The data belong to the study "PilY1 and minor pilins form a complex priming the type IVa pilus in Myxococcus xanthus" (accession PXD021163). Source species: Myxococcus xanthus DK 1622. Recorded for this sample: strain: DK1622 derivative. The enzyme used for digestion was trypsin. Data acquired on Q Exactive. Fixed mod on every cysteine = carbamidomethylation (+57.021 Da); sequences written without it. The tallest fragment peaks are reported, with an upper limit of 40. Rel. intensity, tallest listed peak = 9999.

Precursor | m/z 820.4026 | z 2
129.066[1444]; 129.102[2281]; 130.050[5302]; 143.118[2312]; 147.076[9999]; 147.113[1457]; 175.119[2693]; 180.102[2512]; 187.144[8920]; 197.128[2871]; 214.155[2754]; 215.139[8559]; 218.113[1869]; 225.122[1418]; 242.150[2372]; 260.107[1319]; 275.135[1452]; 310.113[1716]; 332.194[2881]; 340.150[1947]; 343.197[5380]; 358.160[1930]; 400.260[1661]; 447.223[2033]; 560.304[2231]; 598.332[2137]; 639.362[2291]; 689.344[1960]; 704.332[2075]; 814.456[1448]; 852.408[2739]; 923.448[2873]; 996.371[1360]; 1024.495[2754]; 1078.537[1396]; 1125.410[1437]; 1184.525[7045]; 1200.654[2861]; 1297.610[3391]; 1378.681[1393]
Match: TLQICTAYELDGQK - confident
Calculated monoisotopic mass: 1638.7923 Da | Error: -1.0 ppm | Source protein: Adenylosuccinate synthetase (purA, Q1D936) | Organism: Myxococcus xanthus | Precursor neutral mass: 1638.791 Da | Residues whose order the peaks leave open: T1-L2, G12-Q13
Labelled peaks: y1-H2O at 129.10, y1 at 147.11, a2 at 187.14, b2-H2O at 197.13, int. LQ-CO at 214.16, b2 at 215.14, int. LQ at 242.15, y3 at 332.19, int. ELD-H2O at 340.15, b3 at 343.20, int. ELD at 358.16, y4 at 447.22, y5 at 560.30, y6 at 689.34, y12-H2O 2+ at 704.33, y7 at 852.41, y8 at 923.45, y9 at 1024.50, y10 at 1184.53, y11 at 1297.61